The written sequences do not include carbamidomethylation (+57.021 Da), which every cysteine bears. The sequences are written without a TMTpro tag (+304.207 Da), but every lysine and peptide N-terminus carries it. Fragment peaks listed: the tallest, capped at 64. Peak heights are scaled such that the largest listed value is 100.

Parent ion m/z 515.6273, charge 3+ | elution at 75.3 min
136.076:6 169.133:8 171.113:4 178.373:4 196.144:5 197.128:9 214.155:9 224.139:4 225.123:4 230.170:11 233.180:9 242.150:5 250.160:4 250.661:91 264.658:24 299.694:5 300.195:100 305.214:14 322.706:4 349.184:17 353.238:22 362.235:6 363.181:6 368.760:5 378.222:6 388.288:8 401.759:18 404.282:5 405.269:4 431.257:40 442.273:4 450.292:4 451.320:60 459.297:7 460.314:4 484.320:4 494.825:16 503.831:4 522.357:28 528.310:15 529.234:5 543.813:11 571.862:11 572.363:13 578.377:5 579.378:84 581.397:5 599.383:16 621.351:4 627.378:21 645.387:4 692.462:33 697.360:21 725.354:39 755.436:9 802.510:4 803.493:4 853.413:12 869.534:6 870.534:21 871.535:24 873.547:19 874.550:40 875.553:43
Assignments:
ion	m/z
y1	451.320
y2	522.357
y3	579.378
y4	692.462
b1	362.235
b2	529.234
b4	725.354
b5	853.413
y5-NH3	803.493
b2-H3PO4	431.257
b3-H3PO4	528.310
b4-H3PO4	627.378
b5-H3PO4	755.436
a4	697.360
int LGA	242.150
whole tag	305.214
First choice: GS[Phospho]PVQLGAK (very high, 99%)
Precursor error: -1.3 ppm | Bond coverage: 7 of 8 | Source protein: FYN-binding protein 1 (Fyb1, O35601) | Precursor neutral mass: 1543.860 Da | Residues whose order the peaks leave open: P3-V4

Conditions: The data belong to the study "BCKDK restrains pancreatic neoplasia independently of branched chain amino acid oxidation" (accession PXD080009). Organism of origin: Mus musculus. Conditions of this sample: material: pancreas tissue; extract: phosphopeptide enrichment (Fe-NTA). Digest: trypsin. Fragmentation was carried out by HCD, with Orbitrap Fusion Lumos as the instrument.